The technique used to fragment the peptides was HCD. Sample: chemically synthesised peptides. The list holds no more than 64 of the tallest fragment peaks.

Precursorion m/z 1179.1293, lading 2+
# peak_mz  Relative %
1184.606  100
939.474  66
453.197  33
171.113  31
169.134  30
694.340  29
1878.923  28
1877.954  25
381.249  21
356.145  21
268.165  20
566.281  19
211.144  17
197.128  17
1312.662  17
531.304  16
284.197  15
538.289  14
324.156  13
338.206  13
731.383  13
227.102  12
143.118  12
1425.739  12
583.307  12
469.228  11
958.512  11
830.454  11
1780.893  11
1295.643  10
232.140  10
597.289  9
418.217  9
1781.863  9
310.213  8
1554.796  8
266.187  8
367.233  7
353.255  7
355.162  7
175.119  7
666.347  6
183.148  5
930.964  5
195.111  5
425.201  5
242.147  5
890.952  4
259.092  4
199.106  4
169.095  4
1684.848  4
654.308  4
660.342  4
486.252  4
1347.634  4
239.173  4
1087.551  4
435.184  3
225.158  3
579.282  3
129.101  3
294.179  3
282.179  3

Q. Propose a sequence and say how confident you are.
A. AVLPVPPEELQPEQVAELWGR, high, 99%

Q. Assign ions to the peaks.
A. {"y10": 1184.606, "y16²⁺": 939.474, "internal PPEE": 453.197, "b2": 171.113, "internal PV-CO": 169.134, "internal PPEELQ": 694.340, "y16": 1877.954, "b4": 381.249, "internal PEE": 356.145, "internal PPEEL": 566.281, "internal LP": 211.144, "internal PV": 197.128, "y11": 1312.662, "y4": 531.304, "b3": 284.197, "internal PPE": 324.156, "y6": 731.383, "internal PE": 227.102, "a2": 143.118, "y12": 1425.739, "internal PEEL": 469.228, "y8": 958.512, "y7": 830.454, "y15": 1780.893, "y11-NH3": 1295.643, "y2": 232.140, "internal PEELQ": 597.289, "y3": 418.217, "internal VLP": 310.213, "y13": 1554.796, "b3-H2O": 266.187, "a4": 353.255, "internal QPE": 355.162, "y1": 175.119, "internal LP-CO": 183.148, "y16-NH3²⁺": 930.964, "internal PP": 195.111, "internal LQ": 242.147, "y15²⁺": 890.952, "internal EE": 259.092, "internal PE-CO": 199.106, "internal PEQVAE": 654.308, "y5": 660.342, "y9": 1087.551, "internal PVP": 294.179}

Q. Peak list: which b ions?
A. b2, b3 and b4.

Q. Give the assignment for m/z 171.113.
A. The ion at m/z 171.113 is b2, corresponding to the first 2 residues (AV), charge 1+.